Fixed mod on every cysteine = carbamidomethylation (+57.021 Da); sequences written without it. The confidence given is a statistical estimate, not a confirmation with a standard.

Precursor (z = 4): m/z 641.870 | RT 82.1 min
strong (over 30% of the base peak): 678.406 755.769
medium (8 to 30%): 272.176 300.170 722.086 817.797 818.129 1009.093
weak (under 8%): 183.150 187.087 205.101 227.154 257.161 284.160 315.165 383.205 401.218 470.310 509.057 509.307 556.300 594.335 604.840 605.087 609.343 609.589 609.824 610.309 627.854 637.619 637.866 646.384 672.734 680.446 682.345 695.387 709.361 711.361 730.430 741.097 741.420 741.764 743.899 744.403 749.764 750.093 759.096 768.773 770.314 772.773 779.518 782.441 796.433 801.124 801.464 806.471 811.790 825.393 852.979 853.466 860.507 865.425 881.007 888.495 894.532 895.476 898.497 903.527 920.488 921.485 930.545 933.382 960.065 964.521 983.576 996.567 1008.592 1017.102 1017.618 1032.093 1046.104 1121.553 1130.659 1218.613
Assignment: LWTMPISSVRFVPRDVPLPVVR
Match confidence: high, 90%
Not ruled out: none found
Theoretical neutral mass: 2563.4461 Da
Share of listed intensity explained: 65%
Bonds covered: 7 of 21
From protein: Protein polybromo-1 (PBRM1, Q86U86)
Organism: Homo sapiens
Observed mass: 2563.451 Da
Ion assignments: 257.161 (y2-NH3), 272.176 (a2), 300.170 (b2), 383.205 (b3-H2O), 401.218 (b3), 470.310 (y4), 637.619 (precursor-NH3 4+), 637.866 (precursor-NH3 4+ iso1), 678.406 (y18 3+), 680.446 (y6), 722.086 (y19 3+), 755.769 (y20 3+), 779.518 (y7), 817.797 (y21 3+), 818.129 (y21 3+ iso1), 903.527 (y16-NH3 2+), 960.065 (y17-NH3 2+), 1008.592 (y18-NH3 2+), 1009.093 (y18-NH3 2+ iso1), 1017.102 (y18 2+), 1130.659 (y10-NH3)

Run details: The sample originates from Homo sapiens. The digesting enzyme was trypsin. MS/MS fragmentation: HCD.